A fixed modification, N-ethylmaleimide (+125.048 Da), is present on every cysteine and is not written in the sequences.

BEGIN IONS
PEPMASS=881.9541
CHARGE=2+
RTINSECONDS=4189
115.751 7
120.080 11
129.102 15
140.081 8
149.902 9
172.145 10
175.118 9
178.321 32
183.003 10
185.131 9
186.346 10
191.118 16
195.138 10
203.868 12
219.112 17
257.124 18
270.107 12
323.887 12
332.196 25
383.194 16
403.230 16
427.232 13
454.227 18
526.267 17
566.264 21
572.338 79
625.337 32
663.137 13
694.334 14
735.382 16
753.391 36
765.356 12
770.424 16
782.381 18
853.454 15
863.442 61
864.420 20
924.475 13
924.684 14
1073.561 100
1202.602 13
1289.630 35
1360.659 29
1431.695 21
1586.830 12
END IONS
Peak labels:
- 572.338: y5
- 1073.561: y10
- 1202.602: y11 +E
- 1289.630: y12 +S
- 1360.659: y13 +A
- 1431.695: y14 +A
- 219.112: b2 +AF
- 332.196: b3 +L
- 403.230: b4 +A
- 129.102: y1-18
- 191.118: a2
- 120.080: imm F
Sequence: AFLAASEPSMSVPTLNK - very likely, 90%
Modified residues: none | Molecular formula: C78H127N19O25S | Theoretical neutral mass: 1761.8971 Da | Precursor error: -2.0 ppm | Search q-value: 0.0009 | Precursor neutral mass: 1761.894 Da | Order not fixed by the main ion series: A1-F2, P8-V12, P13-K17

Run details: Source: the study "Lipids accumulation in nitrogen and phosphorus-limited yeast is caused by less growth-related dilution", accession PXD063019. Species in the dataset: Yarrowia lipolytica and Rhodotorula toruloides. The study tests whether lipid accumulation in nitrogen- or phosphorus-limited oleaginous yeasts comes from higher lipid biosynthetic flux or from less dilution by growth, using 13C-glucose tracing and quantitative proteomics in Rhodotorula toruloides and Yarrowia lipolytica. These runs are label-free, absolute-quantification proteomics of R. toruloides lysate spiked with the UPS2 standard and fractionated by reverse-phase HPLC. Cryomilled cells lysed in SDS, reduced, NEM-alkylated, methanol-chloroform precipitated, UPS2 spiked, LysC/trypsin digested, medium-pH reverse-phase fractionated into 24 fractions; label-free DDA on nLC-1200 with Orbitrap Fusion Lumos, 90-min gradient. Recorded for this sample: strain: IFO0880; material: cells; method: label-free data-dependent acquisition, Orbitrap Fusion Lumos. Protein cleavage by trypsin. Which fragmentation method? HCD.